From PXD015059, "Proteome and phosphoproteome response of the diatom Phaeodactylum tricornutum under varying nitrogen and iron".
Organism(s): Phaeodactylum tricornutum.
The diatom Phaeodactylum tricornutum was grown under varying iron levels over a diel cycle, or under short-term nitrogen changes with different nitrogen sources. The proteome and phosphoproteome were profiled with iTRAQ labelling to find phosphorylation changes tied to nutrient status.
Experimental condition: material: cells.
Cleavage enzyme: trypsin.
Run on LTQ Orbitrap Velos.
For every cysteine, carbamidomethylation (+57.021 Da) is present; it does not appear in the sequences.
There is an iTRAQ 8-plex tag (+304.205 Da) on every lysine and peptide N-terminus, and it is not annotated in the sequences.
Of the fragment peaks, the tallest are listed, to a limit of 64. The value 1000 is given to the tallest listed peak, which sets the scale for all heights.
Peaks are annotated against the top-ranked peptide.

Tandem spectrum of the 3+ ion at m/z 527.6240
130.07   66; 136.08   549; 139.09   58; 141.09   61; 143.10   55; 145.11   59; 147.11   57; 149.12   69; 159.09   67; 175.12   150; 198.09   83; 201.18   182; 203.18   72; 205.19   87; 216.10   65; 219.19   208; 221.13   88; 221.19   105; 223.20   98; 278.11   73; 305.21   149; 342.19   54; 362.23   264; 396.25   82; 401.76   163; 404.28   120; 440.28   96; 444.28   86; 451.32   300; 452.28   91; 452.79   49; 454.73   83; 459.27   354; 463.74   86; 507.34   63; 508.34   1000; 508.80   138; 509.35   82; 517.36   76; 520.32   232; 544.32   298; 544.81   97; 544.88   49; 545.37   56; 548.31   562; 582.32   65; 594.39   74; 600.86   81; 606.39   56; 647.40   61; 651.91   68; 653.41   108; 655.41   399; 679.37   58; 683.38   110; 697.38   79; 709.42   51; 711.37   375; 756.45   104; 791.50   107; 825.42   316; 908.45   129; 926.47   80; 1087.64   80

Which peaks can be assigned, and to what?
451.32 [y_1 +K]; 508.34 [y_2 +G]; 655.41 [y_3 +F]; 756.45 [y_4 +T]; 362.23 [b_1 +G]; 548.31 [b_2 +W]; 711.37 [b_3 +Y]; 825.42 [b_4 +N]; 926.47 [b_5 +T]; 908.45 [b_5-H2O]; 520.32 [a_2]; 683.38 [a_3]; 198.09 [internal-NT-H2O]; 216.10 [internal-NT]; 278.11 [internal-YN]; 136.08 [imm(Y)]; 159.09 [imm(W)]; 305.21 [tag ion]

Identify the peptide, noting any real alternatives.
GWYNTFGK
P(correct): 0.99

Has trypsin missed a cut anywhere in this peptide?
Zero missed sites.

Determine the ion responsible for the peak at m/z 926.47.
m/z 926.47: b_5, the first 5 residues (GWYNT), charge 1+.

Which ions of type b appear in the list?
b1, b2, b3, b4 and b5.